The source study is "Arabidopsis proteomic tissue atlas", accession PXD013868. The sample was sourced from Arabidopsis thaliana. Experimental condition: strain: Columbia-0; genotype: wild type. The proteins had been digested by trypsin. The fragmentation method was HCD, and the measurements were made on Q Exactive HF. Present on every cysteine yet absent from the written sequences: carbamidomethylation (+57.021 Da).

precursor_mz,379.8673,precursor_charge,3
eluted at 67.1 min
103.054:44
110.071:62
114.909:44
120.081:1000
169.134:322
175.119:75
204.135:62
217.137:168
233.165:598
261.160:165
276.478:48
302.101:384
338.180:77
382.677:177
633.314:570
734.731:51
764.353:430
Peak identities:
175.12	y_1 +R
338.18	y_2 +Y
633.31	y_5 +GTH
764.35	y_6 +M
382.68	y_6^2+
261.16	b_2 +LF
233.17	a_2
110.07	imm. H
120.08	imm. F
Proposed peptides:
1. LFLMGTHYR | 0.99
Formula: C53H80N14O12S
Share of listed intensity explained: 74%
Bonds covered: 5 of 8
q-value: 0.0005
Measured neutral mass: 1136.580 Da